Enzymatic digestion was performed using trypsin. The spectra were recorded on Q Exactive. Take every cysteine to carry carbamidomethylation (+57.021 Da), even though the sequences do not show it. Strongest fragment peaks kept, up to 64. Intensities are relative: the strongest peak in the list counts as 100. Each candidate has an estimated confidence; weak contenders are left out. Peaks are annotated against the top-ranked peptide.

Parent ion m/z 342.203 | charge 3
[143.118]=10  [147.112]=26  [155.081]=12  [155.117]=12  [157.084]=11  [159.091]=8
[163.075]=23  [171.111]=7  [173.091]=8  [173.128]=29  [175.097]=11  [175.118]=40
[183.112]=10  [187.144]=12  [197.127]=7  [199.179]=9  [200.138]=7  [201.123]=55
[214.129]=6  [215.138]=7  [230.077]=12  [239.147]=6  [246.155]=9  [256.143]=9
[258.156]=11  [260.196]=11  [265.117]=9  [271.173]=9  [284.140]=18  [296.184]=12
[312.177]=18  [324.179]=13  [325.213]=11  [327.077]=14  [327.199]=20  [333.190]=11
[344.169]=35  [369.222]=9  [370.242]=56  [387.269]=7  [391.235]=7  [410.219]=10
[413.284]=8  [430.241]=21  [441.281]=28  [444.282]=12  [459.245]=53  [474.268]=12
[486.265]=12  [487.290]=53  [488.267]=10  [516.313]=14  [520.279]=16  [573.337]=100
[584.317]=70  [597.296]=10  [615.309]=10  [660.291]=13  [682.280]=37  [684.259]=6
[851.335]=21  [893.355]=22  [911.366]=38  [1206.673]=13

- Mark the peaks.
  147.11 = y1, 333.19 = y2, 430.24 = y3, 584.32 = y5, 200.14 = b2, 271.17 = b3, 370.24 = b4, 441.28 = b5, 183.11 = b2-NH3, 413.28 = a5, 159.09 = imm(W)

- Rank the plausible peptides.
  #1 KAAVAPGPWK	confident